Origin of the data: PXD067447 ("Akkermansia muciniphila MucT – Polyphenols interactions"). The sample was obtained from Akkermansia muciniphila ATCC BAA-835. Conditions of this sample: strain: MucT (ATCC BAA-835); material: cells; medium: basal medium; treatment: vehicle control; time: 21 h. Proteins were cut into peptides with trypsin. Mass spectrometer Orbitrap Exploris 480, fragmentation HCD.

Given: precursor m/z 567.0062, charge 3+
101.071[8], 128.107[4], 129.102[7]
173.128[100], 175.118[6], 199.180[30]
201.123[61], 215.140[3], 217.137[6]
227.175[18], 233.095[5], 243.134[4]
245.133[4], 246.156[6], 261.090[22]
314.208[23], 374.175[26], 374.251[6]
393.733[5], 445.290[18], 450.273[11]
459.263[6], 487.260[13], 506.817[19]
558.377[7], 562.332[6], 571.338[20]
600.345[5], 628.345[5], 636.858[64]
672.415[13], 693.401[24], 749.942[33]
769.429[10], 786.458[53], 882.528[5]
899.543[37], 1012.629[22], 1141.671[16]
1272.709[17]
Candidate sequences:
  TVLIMELINNIAKAR - 0.99
Calculated monoisotopic mass: 1697.9862 Da
Matched intensity: 95%
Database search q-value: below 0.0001
Measured neutral mass: 1697.997 Da
Peak assignments: [(173.128, "a2"), (175.118, "y1"), (199.180, "internal LI-CO"), (201.123, "b2"), (215.140, "internal EL-CO"), (217.137, "internal IM-CO"), (227.175, "internal LI"), (233.095, "internal ME-CO"), (243.134, "internal EL"), (245.133, "internal IM"), (246.156, "y2"), (261.090, "internal ME"), (314.208, "b3"), (374.175, "internal IME"), (374.251, "y3"), (393.733, "y7++"), (445.290, "y4"), (450.273, "y8++"), (487.260, "internal LIME"), (506.817, "y9++"), (558.377, "y5"), (562.332, "y10-H2O++"), (571.338, "y10++"), (628.345, "y11-NH3++"), (636.858, "y11++"), (672.415, "y6"), (693.401, "y12++"), (749.942, "y13++"), (769.429, "y7-NH3"), (786.458, "y7"), (899.543, "y8"), (1012.629, "y9"), (1141.671, "y10"), (1272.709, "y11")]